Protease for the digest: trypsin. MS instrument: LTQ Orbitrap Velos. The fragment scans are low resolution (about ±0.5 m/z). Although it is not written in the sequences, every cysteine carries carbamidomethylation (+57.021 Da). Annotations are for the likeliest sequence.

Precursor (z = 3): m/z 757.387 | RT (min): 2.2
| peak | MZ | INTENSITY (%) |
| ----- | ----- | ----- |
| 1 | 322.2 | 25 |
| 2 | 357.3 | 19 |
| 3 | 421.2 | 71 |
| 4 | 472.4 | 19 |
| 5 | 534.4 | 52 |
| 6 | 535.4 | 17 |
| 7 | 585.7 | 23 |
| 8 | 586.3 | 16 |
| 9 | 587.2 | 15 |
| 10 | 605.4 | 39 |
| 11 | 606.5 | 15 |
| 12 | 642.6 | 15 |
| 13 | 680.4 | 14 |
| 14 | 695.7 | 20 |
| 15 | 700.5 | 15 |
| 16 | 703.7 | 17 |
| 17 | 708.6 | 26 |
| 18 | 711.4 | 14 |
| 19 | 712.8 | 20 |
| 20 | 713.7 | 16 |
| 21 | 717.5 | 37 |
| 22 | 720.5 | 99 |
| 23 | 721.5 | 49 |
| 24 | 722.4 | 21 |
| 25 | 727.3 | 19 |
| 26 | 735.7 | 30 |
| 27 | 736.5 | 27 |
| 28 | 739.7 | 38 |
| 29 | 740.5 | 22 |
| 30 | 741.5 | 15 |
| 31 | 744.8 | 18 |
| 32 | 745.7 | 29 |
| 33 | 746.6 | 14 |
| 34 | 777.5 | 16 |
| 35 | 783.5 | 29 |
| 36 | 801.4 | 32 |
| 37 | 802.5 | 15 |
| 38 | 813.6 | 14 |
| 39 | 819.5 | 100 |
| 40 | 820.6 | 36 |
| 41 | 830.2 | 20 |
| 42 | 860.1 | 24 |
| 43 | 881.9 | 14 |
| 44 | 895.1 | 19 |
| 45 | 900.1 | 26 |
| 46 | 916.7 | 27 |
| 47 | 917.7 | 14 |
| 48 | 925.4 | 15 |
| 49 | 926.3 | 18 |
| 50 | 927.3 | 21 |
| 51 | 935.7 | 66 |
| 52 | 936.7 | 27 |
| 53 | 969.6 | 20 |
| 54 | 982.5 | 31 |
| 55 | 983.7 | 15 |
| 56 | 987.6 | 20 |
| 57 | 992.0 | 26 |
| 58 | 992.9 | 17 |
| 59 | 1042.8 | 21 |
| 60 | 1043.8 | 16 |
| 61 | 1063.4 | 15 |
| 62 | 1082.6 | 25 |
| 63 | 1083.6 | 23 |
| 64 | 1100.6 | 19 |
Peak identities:
  322.2 y_2
  421.2 y_3
  534.4 y_4
  605.4 y_5
  720.5 y_6
  819.5 y_7
  982.5 y_8
  642.6 y_11^2
  735.7 y_13^2
  900.1 y_16^2
  935.7 y_17^2
  992.0 y_18^2
  1042.8 y_19^2
  801.4 b_8
  987.6 b_10
  1100.6 b_11
  925.4 b_18^2
  969.6 b_10-H2O
  1082.6 b_11-H2O
  717.5 b_14-H2O^2
  860.1 b_17-H2O^2
  535.4 y_4 13C
  606.5 y_5 13C
  721.5 y_6 13C
  802.5 b_8 13C
  820.6 y_7 13C
  983.7 y_8 13C
Proposed sequence: GETLADTISVISTYVDAIVM(ox)R
Confidence: 0.99
Modified residues: oxidation on M20; Calculated mass: 2269.1512 Da; Explained intensity: 56%; Bonds covered: 14 of 20; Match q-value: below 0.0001